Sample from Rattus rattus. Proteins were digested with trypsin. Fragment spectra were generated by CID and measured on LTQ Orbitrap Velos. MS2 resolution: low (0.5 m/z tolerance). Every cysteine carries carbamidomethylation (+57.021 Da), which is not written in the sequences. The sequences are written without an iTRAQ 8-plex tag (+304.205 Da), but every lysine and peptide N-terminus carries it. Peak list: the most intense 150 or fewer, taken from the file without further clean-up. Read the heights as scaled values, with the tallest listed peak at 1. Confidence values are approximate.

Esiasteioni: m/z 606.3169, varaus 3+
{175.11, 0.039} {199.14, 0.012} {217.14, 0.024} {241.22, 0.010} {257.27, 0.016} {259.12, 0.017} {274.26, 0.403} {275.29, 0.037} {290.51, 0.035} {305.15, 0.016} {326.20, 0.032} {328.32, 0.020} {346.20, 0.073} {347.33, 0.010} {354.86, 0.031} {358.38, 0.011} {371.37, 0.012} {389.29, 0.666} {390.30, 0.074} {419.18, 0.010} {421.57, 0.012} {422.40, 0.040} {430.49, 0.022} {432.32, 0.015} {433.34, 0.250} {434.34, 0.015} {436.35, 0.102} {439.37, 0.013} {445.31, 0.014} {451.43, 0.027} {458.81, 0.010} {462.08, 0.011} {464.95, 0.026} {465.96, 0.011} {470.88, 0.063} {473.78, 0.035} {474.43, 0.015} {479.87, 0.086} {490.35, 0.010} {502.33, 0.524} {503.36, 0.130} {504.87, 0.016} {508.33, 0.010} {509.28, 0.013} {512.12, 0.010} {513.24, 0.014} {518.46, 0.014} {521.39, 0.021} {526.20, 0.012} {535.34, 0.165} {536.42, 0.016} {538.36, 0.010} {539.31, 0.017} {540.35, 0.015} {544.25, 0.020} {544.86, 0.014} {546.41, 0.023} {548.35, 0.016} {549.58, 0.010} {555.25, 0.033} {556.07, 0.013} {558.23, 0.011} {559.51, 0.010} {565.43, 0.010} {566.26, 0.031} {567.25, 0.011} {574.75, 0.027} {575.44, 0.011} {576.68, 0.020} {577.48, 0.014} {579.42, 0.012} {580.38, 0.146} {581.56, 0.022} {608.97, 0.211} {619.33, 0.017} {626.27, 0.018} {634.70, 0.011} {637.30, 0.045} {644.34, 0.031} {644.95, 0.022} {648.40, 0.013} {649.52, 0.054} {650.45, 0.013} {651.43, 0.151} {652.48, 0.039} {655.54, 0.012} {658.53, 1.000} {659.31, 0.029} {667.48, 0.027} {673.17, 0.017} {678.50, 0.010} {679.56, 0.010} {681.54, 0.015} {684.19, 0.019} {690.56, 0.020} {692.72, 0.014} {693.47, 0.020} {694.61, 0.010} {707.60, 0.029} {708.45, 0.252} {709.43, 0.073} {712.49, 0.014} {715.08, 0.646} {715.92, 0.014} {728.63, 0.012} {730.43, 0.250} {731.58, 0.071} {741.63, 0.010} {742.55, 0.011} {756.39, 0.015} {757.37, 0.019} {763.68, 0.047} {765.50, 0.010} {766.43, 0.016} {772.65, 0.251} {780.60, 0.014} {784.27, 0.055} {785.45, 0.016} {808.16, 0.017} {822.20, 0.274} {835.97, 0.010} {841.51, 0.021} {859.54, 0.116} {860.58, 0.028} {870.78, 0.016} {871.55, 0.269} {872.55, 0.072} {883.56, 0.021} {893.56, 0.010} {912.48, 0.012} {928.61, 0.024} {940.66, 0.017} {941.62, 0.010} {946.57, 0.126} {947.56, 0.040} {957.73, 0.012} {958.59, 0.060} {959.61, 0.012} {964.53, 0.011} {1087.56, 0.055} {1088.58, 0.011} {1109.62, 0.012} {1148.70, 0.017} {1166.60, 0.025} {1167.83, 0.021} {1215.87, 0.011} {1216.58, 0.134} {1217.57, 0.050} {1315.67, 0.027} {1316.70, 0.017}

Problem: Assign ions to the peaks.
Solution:
| m/z | ion |
|---|---|
| 175.11 | y(1) +R |
| 274.26 | y(2) +V |
| 389.29 | y(3) +D |
| 502.33 | y(4) +L |
| 730.43 | y(6) +EV |
| 859.54 | y(7) +E |
| 430.49 | y(7)++ |
| 946.57 | y(8) +S |
| 473.78 | y(8)++ |
| 555.25 | y(9)++ +Y |
| 1166.60 | y(10) +G |
| 433.34 | b(1) +Q |
| 580.38 | b(2) +F |
| 651.43 | b(3) +A |
| 708.45 | b(4) +G |
| 871.55 | b(5) +Y |
| 436.35 | b(5)++ |
| 958.59 | b(6) +S |
| 479.87 | b(6)++ |
| 1087.56 | b(7) +E |
| 1216.58 | b(8) +E |
| 608.97 | b(8)++ |
| 1315.67 | b(9) +V |
| 658.53 | b(9)++ |
| 715.08 | b(10)++ +L |
| 772.65 | b(11)++ +D |
| 822.20 | b(12)++ +V |
| 841.51 | y(7)-H2O |
| 470.88 | b(6)-H2O++ |
| 535.34 | b(7)-H2O++ |
| 649.52 | b(9)-H2O++ |
| 390.30 | y(3) isotope |
| 434.34 | b(1) isotope |
| 503.36 | y(4) isotope |
| 581.56 | b(2) isotope |
| 652.48 | b(3) isotope |
| 709.43 | b(4) isotope |
| 731.58 | y(6) isotope |
| 860.58 | y(7) isotope |
| 872.55 | b(5) isotope |
| 947.56 | y(8) isotope |
| 959.61 | b(6) isotope |
| 1088.58 | b(7) isotope |
| 1217.57 | b(8) isotope |
| 1316.70 | b(9) isotope |

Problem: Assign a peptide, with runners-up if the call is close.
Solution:
1. QFAGYSEEVLDVR, probability 99%